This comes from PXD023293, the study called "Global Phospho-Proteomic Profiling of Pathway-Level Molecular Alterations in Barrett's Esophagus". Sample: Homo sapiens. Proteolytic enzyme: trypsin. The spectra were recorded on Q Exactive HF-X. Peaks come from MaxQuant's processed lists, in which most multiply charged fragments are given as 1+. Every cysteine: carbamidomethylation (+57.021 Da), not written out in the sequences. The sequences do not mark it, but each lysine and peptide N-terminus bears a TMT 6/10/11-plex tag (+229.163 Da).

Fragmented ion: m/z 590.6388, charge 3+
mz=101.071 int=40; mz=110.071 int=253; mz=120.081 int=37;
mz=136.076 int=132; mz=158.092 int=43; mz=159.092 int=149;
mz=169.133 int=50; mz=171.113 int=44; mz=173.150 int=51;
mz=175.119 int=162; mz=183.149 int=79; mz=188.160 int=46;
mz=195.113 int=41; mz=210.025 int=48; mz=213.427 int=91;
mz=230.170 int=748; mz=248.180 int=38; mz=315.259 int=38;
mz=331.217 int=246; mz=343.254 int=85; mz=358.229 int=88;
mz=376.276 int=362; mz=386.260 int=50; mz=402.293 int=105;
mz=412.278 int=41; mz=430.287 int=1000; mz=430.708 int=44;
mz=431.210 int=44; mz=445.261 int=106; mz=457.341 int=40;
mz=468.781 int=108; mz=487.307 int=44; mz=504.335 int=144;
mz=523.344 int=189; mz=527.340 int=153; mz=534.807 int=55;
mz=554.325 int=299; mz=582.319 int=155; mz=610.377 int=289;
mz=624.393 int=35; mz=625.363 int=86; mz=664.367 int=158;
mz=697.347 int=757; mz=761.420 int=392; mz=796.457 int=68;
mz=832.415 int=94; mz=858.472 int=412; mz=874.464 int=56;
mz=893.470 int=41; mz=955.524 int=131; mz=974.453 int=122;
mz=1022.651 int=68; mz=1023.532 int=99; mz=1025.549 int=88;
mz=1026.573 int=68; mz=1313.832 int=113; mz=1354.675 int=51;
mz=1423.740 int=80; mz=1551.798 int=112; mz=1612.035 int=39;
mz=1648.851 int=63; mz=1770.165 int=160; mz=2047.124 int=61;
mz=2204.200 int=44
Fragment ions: y1 at 376.276, y2 at 523.344, y3 at 610.377, y4 at 796.457, b1 at 358.229, b2 at 445.261, b3 at 582.319, b4 at 697.347, b5++ at 430.708, b6 at 974.453, y5-NH3 at 893.470, a3 at 554.325, Q immonium at 101.071, H immonium at 110.071, F immonium at 120.081, Y immonium at 136.076, W immonium at 159.092, whole tag at 230.170, b5++ 13C at 431.210
Ranking:
1) QSHDYNWSFK, 99%
Modifications: only the fixed ones